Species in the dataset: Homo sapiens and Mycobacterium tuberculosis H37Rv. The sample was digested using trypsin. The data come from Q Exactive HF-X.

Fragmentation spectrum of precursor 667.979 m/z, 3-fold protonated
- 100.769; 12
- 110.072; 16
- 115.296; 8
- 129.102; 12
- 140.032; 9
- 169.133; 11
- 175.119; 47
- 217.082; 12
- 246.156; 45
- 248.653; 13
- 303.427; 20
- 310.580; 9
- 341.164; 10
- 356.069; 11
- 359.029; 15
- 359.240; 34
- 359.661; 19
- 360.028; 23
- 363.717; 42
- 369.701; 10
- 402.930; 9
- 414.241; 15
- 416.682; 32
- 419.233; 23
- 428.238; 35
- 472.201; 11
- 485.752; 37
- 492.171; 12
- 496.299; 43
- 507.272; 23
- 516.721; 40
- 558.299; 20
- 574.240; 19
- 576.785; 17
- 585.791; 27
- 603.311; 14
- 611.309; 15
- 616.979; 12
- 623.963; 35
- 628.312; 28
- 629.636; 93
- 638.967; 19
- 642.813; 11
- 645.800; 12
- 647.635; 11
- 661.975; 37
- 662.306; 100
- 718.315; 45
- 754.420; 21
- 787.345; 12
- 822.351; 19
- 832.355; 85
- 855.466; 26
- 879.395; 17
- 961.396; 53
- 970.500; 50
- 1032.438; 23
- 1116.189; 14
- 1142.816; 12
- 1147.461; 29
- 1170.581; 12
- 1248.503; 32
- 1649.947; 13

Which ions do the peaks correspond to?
{"imm(H)": 110.072, "y1": 175.119, "int. TD": 217.082, "y2": 246.156, "y4(2+)": 248.653, "y3": 359.240, "y5(2+)": 359.661, "y6(2+)": 416.682, "b8-18(2+)": 419.233, "b8(2+)": 428.238, "y7-18(2+)": 472.201, "b9(2+)": 485.752, "y4": 496.299, "y8(2+)": 516.721, "b5": 558.299, "y9(2+)": 574.240, "b11-18(2+)": 576.785, "b11(2+)": 585.791, "y16(3+)": 629.636, "b12(2+)": 642.813, "prec-18(3+)": 661.975, "prec-17(3+)": 662.306, "y5": 718.315, "b7": 754.420, "b14(2+)": 822.351, "y6": 832.355, "b8": 855.466, "y7": 961.396, "b9": 970.500, "y8": 1032.438, "y9": 1147.461, "b11": 1170.581, "y10": 1248.503}

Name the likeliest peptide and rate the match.
1) DGTRKPVTDAENC(+119.00)HLAR - very likely